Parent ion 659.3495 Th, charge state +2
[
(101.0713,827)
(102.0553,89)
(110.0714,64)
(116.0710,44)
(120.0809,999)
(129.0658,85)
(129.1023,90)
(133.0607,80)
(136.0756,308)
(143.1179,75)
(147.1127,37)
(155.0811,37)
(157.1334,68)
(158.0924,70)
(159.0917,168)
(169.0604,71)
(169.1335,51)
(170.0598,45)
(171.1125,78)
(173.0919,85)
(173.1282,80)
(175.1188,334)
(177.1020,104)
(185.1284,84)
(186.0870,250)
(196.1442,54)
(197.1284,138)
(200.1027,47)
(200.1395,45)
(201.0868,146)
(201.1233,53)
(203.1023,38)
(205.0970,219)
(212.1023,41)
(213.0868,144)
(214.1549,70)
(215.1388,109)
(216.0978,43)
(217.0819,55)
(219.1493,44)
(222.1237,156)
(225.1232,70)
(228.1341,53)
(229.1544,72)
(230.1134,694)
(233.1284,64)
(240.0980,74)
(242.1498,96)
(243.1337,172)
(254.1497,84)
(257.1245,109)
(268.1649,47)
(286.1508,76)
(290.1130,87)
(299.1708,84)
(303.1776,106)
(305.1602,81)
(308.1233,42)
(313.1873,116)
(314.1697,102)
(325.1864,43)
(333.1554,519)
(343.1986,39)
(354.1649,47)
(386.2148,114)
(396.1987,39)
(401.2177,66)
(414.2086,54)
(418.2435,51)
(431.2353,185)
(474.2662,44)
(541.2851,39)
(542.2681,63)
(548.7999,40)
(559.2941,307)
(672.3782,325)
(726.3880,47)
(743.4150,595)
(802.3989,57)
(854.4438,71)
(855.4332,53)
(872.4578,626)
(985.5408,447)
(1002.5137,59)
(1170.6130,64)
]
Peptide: FGQLEALQQQR
Estimated probability: 0.99
Could also be: nothing close
Theoretical neutral mass: 1316.6837 Da | Precursor mass error: +0.6 ppm | Explained intensity: 66% | Cleavages seen: 10 of 10 | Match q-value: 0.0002 | Protein: Chaperone protein ClpB 2 (clpB2, O34209) | Residues: 511-521 | Precursor neutral mass: 1316.684 Da | Order not shown by the fragments: none
Explained peaks:
120.0809  imm. F
101.0713  imm. Q
872.4578  y7
743.4150  y6
333.1554  b3
985.5408  y8
175.1188  y1
672.3782  y5
559.2941  y4
186.0870  GQ internal
205.0970  b2
431.2353  y3
243.1337  LE internal
201.0868  EA internal
313.1873  ALQ internal
257.1245  QQ internal
215.1388  LE-CO internal
303.1776  y2
177.1020  a2
314.1697  LEA internal
242.1498  QL internal
102.0553  imm. E
173.0919  EA-CO internal
299.1708  GQL internal
185.1284  AL internal
305.1602  a3
286.1508  y2-NH3
854.4438  y7-H2O
225.1232  LE-H2O internal
214.1549  QL-CO internal
158.0924  y1-NH3
157.1334  AL-CO internal
1170.6130  y10
542.2681  y4-NH3
414.2086  y3-NH3
855.4332  y7-NH3
726.3880  y6-NH3
541.2851  y4-H2O

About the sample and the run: Species sampled: Synechococcus elongatus PCC 7942 = FACHB-805. Conditions of this sample: strain: PCC 7942; material: isolated thylakoid membranes; genotype: wild type; medium: BG11; treatment: growth light (40 µmol photons m-2 s-1); time: 14 days. Proteins were cut into peptides with trypsin. Instrument = Q Exactive.